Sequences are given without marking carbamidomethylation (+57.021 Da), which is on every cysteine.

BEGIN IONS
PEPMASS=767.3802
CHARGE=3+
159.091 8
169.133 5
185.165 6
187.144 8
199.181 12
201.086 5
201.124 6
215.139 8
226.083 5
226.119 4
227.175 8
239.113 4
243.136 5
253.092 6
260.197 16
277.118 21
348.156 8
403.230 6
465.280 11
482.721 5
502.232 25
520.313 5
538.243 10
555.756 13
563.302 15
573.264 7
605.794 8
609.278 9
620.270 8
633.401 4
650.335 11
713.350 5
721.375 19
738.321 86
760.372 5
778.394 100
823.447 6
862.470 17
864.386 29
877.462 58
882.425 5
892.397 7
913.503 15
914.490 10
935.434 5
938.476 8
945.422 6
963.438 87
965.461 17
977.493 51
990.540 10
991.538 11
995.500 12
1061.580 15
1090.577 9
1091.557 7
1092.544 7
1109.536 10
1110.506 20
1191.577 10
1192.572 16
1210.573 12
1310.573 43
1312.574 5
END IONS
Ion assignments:
260.20: y2 +IK
563.30: y5 +STD
650.34: y6 +S
721.38: y7 +A
778.39: y8 +G
877.46: y9 +V
990.54: y10 +I
1061.58: y11 +A
253.09: b2 +HD
538.24: b4 +WV
609.28: b5 +A
738.32: b6 +E
892.40: b8 +PG
963.44: b9 +A
1110.51: b10 +F
555.76: b10++
620.27: b11++ +E
1310.57: b12 +A
760.37: y8-H2O
945.42: b9-H2O
935.43: a9
201.09: internal-AE
226.12: internal-PGA
277.12: internal-FE
348.16: internal-AFE
502.23: internal-PGAFE
573.26: internal-PGAFEA
159.09: Imm-W
991.54: y10 isotope
Rank 1: HDWVAEPGAFEAIVGASSTDIK
Estimated confidence: confident, 99%
Elemental formula: C103H154N26O34; Theoretical neutral mass: 2299.1121 Da

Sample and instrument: Sample source (organism): Flavobacterium johnsoniae. Sample conditions: strain: CJ1827 (streptomycin-resistant derivative of ATCC 17061); material: cell lysate; medium: Casitone Yeast Extract (CYE); extract: anti-GFP co-immunoprecipitation after DSSO cross-linking. Protease used: trypsin. Acquisition was done on Q Exactive Plus. Multiply charged fragments may be listed at their singly charged m/z, since the data were charge-deconvoluted.